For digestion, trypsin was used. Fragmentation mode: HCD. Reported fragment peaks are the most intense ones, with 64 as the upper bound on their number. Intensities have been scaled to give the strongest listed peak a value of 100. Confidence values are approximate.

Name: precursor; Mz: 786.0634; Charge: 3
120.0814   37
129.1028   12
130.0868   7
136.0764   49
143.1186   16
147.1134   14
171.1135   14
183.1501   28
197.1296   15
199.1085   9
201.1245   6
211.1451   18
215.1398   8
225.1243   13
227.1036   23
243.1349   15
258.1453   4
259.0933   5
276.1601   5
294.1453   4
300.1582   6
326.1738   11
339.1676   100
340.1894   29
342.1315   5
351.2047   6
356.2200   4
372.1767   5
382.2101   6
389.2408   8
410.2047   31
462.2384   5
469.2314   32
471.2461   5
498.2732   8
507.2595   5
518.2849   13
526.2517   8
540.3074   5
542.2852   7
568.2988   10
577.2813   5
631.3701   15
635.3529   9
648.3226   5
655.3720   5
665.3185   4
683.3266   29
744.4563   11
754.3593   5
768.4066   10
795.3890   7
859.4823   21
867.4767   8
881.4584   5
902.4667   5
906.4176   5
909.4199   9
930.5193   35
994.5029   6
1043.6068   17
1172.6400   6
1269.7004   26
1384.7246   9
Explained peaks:
  147.1134 y1 +K
  577.2813 y5
  648.3226 y6 +A
  795.3890 y7 +F
  243.1349 b2 +LE
  356.2200 b3 +L
  902.4667 b8
  129.1028 y1-H2O
  130.0868 y1-NH3
  906.4176 y8-NH3
  225.1243 b2-H2O
  215.1398 a2
  120.0814 imm F
Best hit: LELAQFAELEAFAQFASDLDK (prob. 90%)
Mods: none | Molecular formula: C108H162N24O35 | Theoretical neutral mass: 2355.1634 Da | Mass error: +2.1 ppm | Share of listed intensity explained: 16% | Backbone bonds with an ion: 7 of 20 | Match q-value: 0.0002 | Neutral mass: 2355.168 Da